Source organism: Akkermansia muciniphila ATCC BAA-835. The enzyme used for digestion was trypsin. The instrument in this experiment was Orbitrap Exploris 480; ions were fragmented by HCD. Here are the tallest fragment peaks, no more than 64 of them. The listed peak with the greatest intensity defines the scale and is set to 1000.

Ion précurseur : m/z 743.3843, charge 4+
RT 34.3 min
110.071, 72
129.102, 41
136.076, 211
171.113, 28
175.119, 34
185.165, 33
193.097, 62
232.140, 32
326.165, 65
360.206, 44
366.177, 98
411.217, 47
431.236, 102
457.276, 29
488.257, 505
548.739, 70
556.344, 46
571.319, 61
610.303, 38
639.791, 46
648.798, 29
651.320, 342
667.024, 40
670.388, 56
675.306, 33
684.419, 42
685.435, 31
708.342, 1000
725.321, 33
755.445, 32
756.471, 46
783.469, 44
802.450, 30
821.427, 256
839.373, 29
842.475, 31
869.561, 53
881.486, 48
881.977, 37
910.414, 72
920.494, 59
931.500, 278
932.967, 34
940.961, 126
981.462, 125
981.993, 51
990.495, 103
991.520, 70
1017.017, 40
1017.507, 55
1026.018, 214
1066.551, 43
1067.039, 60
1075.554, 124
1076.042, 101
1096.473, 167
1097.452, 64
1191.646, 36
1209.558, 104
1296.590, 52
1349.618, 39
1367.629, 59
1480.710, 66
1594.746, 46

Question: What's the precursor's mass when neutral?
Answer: The m/z less the proton mass (1.00728), all multiplied by 4, is 2969.508 Da.

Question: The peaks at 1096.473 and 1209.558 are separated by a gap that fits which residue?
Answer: That is a gap of 113.085, so it matches leucine or isoleucine (L/I) (residue mass 113.084).

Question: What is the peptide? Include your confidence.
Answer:
#1 MDIIHDNAADLSALNGKTVAVIGYGAQGR [0.99]

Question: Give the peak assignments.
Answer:
110.07 imm. H
136.08 imm. Y
171.11 internal VA
175.12 y1
232.14 y2
326.17 y6^2+
366.18 internal IHD
411.22 y8^2+
431.24 y4
488.26 y5
548.74 b10^2+
610.30 b5
639.79 b12-18^2+
648.80 b12^2+
651.32 y6
675.31 b13-18^2+
708.34 y7
725.32 b6
802.45 y16^2+
821.43 y8
839.37 b7
881.49 y18^2+
910.41 b8
920.49 y9
940.96 b18^2+
981.99 b19-17^2+
990.50 b19^2+
1017.02 b20-18^2+
1017.51 b20-17^2+
1026.02 b20^2+
1066.55 b21-18^2+
1067.04 b21-17^2+
1075.55 b21^2+
1096.47 b10
1191.65 y12
1209.56 b11
1296.59 b12
1349.62 b13-18
1367.63 b13
1480.71 b14
1594.75 b15

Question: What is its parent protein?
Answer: Ketol-acid reductoisomerase (NADP(+)) (ilvC, B2URB8), residues 1 to 29.

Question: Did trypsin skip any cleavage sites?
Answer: 1 in total, after K17.

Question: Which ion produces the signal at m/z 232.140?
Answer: Peak m/z 232.140 -> y2: the last 2 residues (GR), charge 1+.

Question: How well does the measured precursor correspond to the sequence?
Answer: Taking 743.3830 as the calculated m/z, the error equals +1.7 ppm.